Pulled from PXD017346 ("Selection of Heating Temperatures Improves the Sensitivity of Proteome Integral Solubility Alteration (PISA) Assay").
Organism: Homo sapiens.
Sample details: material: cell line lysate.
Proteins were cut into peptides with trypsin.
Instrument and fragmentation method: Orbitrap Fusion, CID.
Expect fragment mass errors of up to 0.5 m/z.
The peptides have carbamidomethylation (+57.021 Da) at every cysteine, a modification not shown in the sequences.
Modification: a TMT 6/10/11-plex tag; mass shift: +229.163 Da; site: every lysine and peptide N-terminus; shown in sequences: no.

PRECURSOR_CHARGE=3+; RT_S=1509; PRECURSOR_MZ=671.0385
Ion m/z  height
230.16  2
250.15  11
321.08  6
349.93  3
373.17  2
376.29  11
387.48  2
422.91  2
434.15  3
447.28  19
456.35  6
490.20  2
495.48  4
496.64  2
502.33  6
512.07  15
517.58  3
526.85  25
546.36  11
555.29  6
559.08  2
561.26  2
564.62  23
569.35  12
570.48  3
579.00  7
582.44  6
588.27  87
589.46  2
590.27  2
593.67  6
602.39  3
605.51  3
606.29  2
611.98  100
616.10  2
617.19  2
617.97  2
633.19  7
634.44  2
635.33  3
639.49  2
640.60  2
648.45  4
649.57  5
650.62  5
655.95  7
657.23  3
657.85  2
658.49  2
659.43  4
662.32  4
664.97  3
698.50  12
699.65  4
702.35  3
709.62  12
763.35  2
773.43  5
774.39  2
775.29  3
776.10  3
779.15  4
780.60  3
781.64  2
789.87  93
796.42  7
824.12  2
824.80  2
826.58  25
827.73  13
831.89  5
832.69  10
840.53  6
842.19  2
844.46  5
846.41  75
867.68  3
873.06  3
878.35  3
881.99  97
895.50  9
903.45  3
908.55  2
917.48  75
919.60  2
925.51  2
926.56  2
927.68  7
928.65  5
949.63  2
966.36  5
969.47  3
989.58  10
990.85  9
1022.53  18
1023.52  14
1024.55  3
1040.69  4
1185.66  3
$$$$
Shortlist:
#1 LLLEQYPTRPHIAAC, 99%
Elemental formula: C88[13C]4H148N23[15N]O24S; Intensity explained: 70%; Bonds covered: 10 of 14; Observed mass: 2010.094 Da; Stretches of unproven order: L1-L2, T8-H11
What each peak is: y2 at 250.15, y3 at 321.08, y4 at 434.15, y8 at 925.51, y9 at 1022.53, y9++ at 512.07, y10 at 1185.66, b2 at 456.35, b3 at 569.35, b4 at 698.50, b5 at 826.58, b6 at 989.58, b11++ at 789.87, b11+++ at 526.85, b12++ at 846.41, b12+++ at 564.62, b13++ at 881.99, b13+++ at 588.27, b14++ at 917.48, b14+++ at 611.98, b3 13C at 570.48, b4 13C at 699.65, b5 13C at 827.73, y9 13C at 1023.52